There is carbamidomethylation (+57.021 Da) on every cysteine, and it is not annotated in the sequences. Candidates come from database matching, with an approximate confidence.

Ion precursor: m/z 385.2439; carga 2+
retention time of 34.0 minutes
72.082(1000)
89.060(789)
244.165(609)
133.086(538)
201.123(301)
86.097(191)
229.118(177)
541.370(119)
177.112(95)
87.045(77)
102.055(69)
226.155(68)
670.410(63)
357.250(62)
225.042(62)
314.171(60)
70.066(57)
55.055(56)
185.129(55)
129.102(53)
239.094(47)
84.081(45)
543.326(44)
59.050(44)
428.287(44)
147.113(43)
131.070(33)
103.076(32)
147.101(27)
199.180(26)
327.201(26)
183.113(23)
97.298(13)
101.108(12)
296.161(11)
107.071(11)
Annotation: 147.113 [y1], 244.165 [y2], 357.250 [y3], 428.287 [y4], 541.370 [y5], 670.410 [y6], 229.118 [b2], 129.102 [y1-H2O], 226.155 [y2-H2O], 327.201 [y6-NH3^2], 201.123 [a2], 185.129 [internal-LA], 296.161 [internal-ELA-H2O], 314.171 [internal-ELA], 70.066 [imm. P], 72.082 [imm. V], 84.081 [imm. K-NH3], 86.097 [imm. L/I], 101.108 [imm. K], 102.055 [imm. E]
Best candidate: VELALPK (prob. 0.99)
Mods: none
Formula: C36H64N8O10
Mass error: -1.7 ppm
Backbone bonds with an ion: 6 of 6
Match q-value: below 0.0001
Protein match: Succinate dehydrogenase iron-sulfur subunit (CCNA_03641, A0A0H3CC40)
Protein positions: 2-8
Precursor neutral mass: 768.473 Da

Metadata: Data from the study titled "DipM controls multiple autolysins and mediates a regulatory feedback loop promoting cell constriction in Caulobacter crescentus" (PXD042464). The specimen is from Caulobacter vibrioides. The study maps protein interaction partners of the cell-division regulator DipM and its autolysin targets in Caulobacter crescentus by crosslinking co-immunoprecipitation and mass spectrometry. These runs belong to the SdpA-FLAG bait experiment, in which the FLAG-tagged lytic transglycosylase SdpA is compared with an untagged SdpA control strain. Recorded for this sample: strain: NA1000 derivative; material: cells; extract: anti-FLAG co-immunoprecipitation after formaldehyde crosslinking. For digestion, trypsin was used. The mass spectrometer used was Q Exactive Plus, with HCD as the fragmentation method.